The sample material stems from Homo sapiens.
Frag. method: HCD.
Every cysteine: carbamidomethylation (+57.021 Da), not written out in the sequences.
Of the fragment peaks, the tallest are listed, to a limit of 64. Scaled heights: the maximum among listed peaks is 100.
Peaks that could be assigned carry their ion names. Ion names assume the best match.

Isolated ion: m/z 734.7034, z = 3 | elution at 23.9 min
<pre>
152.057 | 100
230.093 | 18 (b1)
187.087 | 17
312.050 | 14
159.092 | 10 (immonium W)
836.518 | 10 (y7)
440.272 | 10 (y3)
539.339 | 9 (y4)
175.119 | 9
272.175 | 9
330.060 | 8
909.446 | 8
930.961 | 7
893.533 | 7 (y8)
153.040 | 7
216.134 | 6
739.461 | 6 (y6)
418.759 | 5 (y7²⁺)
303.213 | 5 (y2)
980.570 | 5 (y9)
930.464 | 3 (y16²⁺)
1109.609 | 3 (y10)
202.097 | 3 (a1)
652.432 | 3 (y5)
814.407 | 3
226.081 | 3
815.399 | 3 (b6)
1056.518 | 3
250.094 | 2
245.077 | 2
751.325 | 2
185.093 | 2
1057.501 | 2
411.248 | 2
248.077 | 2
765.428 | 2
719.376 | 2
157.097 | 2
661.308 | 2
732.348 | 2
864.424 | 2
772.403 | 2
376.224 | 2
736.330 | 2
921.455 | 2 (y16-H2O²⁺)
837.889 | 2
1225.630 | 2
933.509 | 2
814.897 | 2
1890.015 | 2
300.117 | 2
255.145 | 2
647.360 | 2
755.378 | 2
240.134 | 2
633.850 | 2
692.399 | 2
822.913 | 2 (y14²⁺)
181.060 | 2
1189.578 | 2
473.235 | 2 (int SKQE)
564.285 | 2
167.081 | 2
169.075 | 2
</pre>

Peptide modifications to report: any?
Yes. Mods: carbamylation on the N-terminus.

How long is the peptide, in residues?
The peptide has 18 residues.

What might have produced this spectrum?
* [Carbamyl]-WISKQEYDESGPSIVHRK (secure, 99%)

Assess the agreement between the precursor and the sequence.
A theoretical m/z of 734.7028 puts the error at +0.8 ppm.

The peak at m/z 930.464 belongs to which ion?
The signal at m/z 930.464 is annotated y16²⁺: the last 16 residues (SKQEYDESGPSIVHRK), charge 2+.

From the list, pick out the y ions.
y2, y3, y4, y5, y6, y7, y8, y9, y10, y14 and y16.